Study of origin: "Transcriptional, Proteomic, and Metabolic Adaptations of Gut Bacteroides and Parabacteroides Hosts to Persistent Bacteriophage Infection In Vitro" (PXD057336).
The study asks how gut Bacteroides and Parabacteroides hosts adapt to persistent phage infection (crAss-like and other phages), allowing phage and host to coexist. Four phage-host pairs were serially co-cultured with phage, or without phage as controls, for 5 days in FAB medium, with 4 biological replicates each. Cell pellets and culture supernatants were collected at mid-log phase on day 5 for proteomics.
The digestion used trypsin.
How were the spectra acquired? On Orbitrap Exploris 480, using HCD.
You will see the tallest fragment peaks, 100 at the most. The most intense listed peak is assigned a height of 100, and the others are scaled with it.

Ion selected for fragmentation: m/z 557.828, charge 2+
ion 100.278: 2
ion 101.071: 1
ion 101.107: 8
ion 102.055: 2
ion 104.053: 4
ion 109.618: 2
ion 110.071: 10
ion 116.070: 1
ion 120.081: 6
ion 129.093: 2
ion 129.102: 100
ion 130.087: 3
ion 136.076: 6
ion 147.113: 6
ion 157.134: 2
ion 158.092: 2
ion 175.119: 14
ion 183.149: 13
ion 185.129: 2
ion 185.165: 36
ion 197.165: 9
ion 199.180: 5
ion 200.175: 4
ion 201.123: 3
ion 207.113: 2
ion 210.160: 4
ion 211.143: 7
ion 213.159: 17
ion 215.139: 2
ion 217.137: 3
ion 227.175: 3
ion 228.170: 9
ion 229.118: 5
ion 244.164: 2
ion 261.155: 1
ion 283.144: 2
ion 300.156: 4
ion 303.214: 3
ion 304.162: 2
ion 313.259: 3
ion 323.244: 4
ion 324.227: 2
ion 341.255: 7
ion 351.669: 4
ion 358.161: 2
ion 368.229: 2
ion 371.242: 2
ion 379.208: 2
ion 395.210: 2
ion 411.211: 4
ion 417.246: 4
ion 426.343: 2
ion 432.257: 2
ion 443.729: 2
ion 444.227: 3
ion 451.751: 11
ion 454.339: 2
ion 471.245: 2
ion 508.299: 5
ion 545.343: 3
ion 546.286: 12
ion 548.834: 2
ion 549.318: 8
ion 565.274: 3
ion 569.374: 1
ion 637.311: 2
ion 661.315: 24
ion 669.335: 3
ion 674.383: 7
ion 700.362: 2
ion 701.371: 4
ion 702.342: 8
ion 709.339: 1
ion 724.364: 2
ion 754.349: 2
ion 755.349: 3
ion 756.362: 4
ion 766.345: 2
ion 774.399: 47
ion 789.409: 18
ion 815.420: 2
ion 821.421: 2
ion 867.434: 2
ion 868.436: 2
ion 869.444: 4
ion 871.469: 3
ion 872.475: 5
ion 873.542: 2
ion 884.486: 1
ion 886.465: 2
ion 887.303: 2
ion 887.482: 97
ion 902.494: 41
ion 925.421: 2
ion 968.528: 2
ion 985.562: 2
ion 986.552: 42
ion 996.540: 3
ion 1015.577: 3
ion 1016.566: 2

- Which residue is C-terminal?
  Arginine, i.e. R.

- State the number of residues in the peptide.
  Length: 9 residues.

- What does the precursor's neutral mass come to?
  The calculation (m/z − 1.00728) × 2 returns 1113.641 Da.

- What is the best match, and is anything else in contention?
  KVILDEIER, very high, 99%

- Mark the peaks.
  y1 175.119; y2 304.162; y3 417.246; y4 546.286; y5 661.315; y6 774.399; y7 887.482; y8 986.552; b2 228.170; b3 341.255; b4 454.339; y1-NH3 158.092; b2-H2O 210.160; b2-NH3 211.143; b3-H2O 323.244; b3-NH3 324.227; a1 101.107; a2 200.175; a3 313.259; a4 426.343; p-NH3²⁺ 549.318; int(VI-CO) 185.165; int(IL-CO) 199.180; int(LD-CO) 201.123; int(VI) 213.159; int(IL) 227.175; int(LD) 229.118; int(LDE) 358.161; int(ILDE) 471.245; immonium E 102.055

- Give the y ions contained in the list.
  y1, y2, y3, y4, y5, y6, y7 and y8.